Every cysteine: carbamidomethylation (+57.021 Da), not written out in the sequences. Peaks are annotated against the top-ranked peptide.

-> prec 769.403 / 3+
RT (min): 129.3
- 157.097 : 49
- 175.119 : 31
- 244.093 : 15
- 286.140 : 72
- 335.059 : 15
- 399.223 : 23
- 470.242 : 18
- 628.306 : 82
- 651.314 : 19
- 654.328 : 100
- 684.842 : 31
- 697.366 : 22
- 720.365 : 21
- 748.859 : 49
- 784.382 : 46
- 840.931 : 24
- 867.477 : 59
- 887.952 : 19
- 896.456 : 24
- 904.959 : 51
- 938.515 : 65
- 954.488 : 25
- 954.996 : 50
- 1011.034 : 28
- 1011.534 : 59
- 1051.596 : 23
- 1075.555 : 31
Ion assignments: 175.119: y1, 470.242: y4, 697.366: y6, 867.477: y8, 938.515: y9, 1051.596: y10, 748.859: y14++, 784.382: y15++, 840.931: y16++, 904.959: y17++, 954.488: y18++, 1011.034: y19++, 1075.555: y20++, 157.097: b2, 286.140: b3, 399.223: b4, 628.306: b12++, 684.842: b13++, 720.365: b14++, 896.456: y17-NH3++, 954.996: y18++ iso1, 1011.534: y19++ iso1
Leading candidate: GVELVQLAHGNDLAVANIHASR and a sodium ion in place of a proton (+21.982 Da), position not fixed by the fragments
Estimated probability: 90%
Source protein: Large ribosomal subunit protein bL25 (rplY, Q9HVC4); Location: 170-191; Organism: Pseudomonas aeruginosa; Observed mass: 2305.187 Da

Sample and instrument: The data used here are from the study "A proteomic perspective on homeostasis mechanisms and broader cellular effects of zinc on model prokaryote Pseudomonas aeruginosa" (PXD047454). Species of origin: Pseudomonas aeruginosa PAO1. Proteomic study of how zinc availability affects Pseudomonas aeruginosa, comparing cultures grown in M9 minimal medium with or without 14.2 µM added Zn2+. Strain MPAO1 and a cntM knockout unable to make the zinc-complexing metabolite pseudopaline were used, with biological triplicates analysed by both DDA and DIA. The protein sample was treated with trypsin for digestion. Instrument for these spectra: Q Exactive.